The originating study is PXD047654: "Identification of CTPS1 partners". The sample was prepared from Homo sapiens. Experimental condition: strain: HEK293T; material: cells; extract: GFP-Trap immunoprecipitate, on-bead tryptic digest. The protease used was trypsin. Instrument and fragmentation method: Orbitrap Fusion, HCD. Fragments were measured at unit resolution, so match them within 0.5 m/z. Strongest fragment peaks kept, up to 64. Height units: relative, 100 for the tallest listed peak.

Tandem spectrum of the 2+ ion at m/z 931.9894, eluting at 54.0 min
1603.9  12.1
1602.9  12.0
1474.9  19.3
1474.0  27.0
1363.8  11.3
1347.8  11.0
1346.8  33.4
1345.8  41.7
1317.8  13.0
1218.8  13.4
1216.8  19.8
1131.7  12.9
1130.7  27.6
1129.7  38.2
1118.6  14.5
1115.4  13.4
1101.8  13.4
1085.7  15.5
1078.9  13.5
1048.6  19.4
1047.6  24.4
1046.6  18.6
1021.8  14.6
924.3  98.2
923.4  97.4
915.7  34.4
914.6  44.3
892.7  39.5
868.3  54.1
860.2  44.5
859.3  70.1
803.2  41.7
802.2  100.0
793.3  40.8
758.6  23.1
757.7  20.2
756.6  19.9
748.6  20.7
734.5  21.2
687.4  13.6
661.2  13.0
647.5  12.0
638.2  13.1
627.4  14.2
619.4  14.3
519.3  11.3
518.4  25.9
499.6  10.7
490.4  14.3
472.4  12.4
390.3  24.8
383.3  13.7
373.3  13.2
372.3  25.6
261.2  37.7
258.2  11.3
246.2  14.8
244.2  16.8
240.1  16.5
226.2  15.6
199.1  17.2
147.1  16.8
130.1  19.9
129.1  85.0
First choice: LIRLMEEIMSEKENK
Match confidence: 0.99
Modified residues: none | Formula: C79H139N21O26S2 | Calculated monoisotopic mass: 1861.9642 Da | Precursor error: +0.0 ppm | Share of listed intensity explained: 49% | Bond coverage: 9 of 14 | Protein match: Probable ATP-dependent RNA helicase DDX5 (DDX5, P17844) | Location: 329-343 | Organism: Homo sapiens
Peak identities:
1603.9  12.1 (b13 13C)
1602.9  12.0 (b13)
1474.9  19.3 (b12 13C)
1474.0  27.0 (b12)
1363.8  11.3 (unknown)
1347.8  11.0 (unknown)
1346.8  33.4 (b11 13C)
1345.8  41.7 (b11)
1317.8  13.0 (a11)
1218.8  13.4 (unknown)
1216.8  19.8 (b10)
1131.7  12.9 (unknown)
1130.7  27.6 (b9 13C)
1129.7  38.2 (b9)
1118.6  14.5 (unknown)
1115.4  13.4 (unknown)
1101.8  13.4 (unknown)
1085.7  15.5 (unknown)
1078.9  13.5 (unknown)
1048.6  19.4 (unknown)
1047.6  24.4 (unknown)
1046.6  18.6 (unknown)
1021.8  14.6 (unknown)
924.3  98.2 (unknown)
923.4  97.4 (prec-H2O++)
915.7  34.4 (unknown)
914.6  44.3 (unknown)
892.7  39.5 (unknown)
868.3  54.1 (unknown)
860.2  44.5 (unknown)
859.3  70.1 (b14++)
803.2  41.7 (unknown)
802.2  100.0 (b13++)
793.3  40.8 (unknown)
758.6  23.1 (unknown)
757.7  20.2 (unknown)
756.6  19.9 (b6)
748.6  20.7 (unknown)
734.5  21.2 (y6)
687.4  13.6 (unknown)
661.2  13.0 (unknown)
647.5  12.0 (y5)
638.2  13.1 (unknown)
627.4  14.2 (b5)
619.4  14.3 (unknown)
519.3  11.3 (y4 13C)
518.4  25.9 (y4)
499.6  10.7 (unknown)
490.4  14.3 (unknown)
472.4  12.4 (unknown)
390.3  24.8 (y3)
383.3  13.7 (b3)
373.3  13.2 (unknown)
372.3  25.6 (y3-H2O)
261.2  37.7 (y2)
258.2  11.3 (unknown)
246.2  14.8 (unknown)
244.2  16.8 (y2-NH3)
240.1  16.5 (unknown)
226.2  15.6 (unknown)
199.1  17.2 (unknown)
147.1  16.8 (y1)
130.1  19.9 (unknown)
129.1  85.0 (y1-H2O)